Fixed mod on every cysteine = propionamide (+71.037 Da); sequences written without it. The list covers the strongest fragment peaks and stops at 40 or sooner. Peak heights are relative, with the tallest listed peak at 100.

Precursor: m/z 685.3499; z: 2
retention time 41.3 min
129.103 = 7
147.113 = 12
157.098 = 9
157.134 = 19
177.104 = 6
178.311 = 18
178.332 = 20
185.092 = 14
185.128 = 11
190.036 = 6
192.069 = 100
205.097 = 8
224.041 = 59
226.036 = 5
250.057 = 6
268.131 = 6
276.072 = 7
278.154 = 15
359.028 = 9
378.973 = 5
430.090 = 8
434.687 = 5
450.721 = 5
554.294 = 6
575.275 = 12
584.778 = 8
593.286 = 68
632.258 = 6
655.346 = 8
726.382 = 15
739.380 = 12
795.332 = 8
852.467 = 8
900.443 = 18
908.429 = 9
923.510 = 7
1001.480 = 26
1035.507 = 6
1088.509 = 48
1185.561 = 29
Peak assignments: y1 at 147.113, y2 at 278.154, y4 at 554.294, y5 at 655.346, y6 at 726.382, y7 at 900.443, y7++ at 450.721, y8 at 1001.480, y9 at 1088.509, y10 at 1185.561, y10++ at 593.286, b2 at 185.128, y1-H2O at 129.103, y10-NH3++ at 584.778, a2 at 157.134, internal PS-CO at 157.098, internal PS at 185.092
Top hit: IAPSTCATYIMK (99%)
Modifications: only the fixed ones
Precursor mass error: +5.2 ppm
Explained intensity: 49%
Observed mass: 1368.685 Da
Order not fixed by the main ion series: I1-A2, Y9-I10

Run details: Conditions of this sample: organism: Arabidopsis thaliana; material: recombinant DMC1 protein purified from Escherichia coli; treatment: in vitro ubiquitination assay. Protease for the digest: trypsin. Measurements were performed with Orbitrap Fusion Lumos as the instrument.